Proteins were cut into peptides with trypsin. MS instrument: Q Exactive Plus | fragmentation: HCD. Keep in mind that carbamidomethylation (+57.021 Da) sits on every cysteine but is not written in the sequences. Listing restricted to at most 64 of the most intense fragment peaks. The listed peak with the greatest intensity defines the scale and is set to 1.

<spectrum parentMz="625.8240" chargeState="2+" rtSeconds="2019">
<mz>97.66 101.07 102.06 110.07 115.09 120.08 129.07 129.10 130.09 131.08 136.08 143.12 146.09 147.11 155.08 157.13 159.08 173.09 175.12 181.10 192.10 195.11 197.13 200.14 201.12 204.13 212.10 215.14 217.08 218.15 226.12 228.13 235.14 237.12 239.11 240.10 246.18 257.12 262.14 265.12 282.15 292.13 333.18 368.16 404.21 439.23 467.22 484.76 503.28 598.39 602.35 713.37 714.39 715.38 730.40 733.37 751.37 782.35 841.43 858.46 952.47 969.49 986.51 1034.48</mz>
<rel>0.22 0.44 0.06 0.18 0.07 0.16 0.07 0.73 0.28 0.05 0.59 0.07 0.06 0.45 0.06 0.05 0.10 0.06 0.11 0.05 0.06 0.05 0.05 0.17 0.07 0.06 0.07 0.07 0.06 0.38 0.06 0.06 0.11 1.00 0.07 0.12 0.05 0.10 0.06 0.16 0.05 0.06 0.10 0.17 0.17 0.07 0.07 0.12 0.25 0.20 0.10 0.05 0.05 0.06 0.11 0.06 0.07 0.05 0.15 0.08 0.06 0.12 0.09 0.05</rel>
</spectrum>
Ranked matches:
* TYQQQVVAN(+0.98)AK	confident, 99%
Monoisotopic mass: 1249.6303 Da | Precursor mass error: +2.5 ppm | Cleavages seen: 9 of 10 | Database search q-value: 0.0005 | Precursor neutral mass: 1249.633 Da
Assigned peaks: 101.07 [imm. Q] | 129.10 [y1-H2O+] | 130.09 [y1-NH3+] | 136.08 [imm. Y] | 147.11 [y1+] | 200.14 [y2-H2O+] | 201.12 [y2-NH3+] | 218.15 [y2+] | 228.13 [internal QV] | 237.12 [a2+] | 257.12 [internal QQ] | 265.12 [b2+] | 292.13 [internal YQ] | 333.18 [y3+] | 404.21 [y4+] | 503.28 [y5+] | 602.35 [y6+] | 713.37 [y7-NH3+] | 730.40 [y7+] | 841.43 [y8-NH3+] | 858.46 [y8+] | 969.49 [y9-NH3+] | 986.51 [y9+]